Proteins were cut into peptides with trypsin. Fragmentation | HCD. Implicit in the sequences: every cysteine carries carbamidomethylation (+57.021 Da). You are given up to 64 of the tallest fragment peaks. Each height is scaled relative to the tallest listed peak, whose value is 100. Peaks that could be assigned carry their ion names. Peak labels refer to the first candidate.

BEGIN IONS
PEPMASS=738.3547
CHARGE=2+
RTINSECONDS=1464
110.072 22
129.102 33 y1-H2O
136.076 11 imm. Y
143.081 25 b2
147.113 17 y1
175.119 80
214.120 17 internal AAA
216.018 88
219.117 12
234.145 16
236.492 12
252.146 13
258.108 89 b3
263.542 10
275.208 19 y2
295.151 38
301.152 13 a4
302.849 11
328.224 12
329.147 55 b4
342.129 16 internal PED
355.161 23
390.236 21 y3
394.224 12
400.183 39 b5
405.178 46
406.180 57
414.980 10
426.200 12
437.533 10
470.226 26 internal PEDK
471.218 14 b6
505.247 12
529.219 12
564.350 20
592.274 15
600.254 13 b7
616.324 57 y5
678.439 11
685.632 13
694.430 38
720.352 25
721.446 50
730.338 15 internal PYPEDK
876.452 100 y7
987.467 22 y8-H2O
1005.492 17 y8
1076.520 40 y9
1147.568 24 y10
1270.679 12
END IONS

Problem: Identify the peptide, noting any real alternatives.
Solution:
#1 AADAAAEPYPEDKK | 99%

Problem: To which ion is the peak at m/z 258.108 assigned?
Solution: Identity of m/z 258.108: b3 - the first 3 residues (AAD), charge 1+.

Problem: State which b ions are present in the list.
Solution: b2, b3, b4, b5, b6 and b7.

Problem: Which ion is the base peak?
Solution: The peak at m/z 876.452 is the ion y7, which here means the last 7 residues (PYPEDKK), charge 1+.

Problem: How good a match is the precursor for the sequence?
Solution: The mass error is +0.6 ppm, as the calculated m/z is 738.3543.